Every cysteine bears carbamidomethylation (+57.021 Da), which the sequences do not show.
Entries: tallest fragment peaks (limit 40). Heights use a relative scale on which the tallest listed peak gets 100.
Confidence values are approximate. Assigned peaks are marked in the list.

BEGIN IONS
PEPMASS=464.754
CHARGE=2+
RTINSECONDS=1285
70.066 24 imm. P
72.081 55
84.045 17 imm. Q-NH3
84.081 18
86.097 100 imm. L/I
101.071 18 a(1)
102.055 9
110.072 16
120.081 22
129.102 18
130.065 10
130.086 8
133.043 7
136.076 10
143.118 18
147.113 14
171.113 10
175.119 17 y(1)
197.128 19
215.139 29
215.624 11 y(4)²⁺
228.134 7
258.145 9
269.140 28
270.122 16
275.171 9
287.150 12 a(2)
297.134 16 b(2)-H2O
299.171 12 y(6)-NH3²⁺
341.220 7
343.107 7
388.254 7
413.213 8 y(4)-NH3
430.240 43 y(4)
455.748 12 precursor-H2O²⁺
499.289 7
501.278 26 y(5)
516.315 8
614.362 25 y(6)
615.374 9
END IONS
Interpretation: QWLAPASR
Confidence: 0.99
Modifications: none
Molecular formula: C42H65N13O11
Calculated monoisotopic mass: 927.4926 Da
Share of listed intensity explained: 48%
Bonds covered: 4 of 7
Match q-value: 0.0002
Protein match: Tight junction protein ZO-3 (TJP3, O95049)
Taxon: Homo sapiens
Measured neutral mass: 927.493 Da

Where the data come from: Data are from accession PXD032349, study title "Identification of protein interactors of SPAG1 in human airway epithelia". Sample organism: Homo sapiens. Proteolysis: trypsin. The instrument in this experiment was Q Exactive HF; ions were fragmented by HCD.